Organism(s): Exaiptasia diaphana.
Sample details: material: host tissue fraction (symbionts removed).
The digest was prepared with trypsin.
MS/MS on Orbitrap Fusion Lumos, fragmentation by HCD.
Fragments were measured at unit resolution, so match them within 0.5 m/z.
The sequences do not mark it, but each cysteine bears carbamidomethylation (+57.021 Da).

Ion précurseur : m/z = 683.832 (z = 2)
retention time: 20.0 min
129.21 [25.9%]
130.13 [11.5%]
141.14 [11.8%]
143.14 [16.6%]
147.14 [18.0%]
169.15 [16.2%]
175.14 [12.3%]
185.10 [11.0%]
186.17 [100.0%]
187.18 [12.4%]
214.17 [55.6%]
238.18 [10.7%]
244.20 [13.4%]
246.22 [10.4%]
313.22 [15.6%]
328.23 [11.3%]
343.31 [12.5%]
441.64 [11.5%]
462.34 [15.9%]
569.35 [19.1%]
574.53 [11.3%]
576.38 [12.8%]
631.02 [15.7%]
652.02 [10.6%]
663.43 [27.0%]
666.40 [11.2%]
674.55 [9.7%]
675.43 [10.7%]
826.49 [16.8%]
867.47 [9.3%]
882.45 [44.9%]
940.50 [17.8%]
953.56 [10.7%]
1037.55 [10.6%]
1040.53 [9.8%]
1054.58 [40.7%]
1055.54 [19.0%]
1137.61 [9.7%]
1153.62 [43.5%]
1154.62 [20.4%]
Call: NVVNNYSNSEVK, 99%
Molecular formula: C57H91N17O22
Matched intensity: 58%
Cleavages seen: 9 of 11
Protein's organism: Exaiptasia diaphana
Neutral mass: 1365.649 Da
Interpreted peaks:
  129.21 y1-18
  147.14 y1
  186.17 a2
  214.17 b2
  246.22 y2
  313.22 b3
  462.34 y4
  576.38 y5
  663.43 y6
  826.49 y7
  940.50 y8
  1037.55 y9-17
  1054.58 y9
  1055.54 y9 iso1
  1153.62 y10
  1154.62 y10 iso1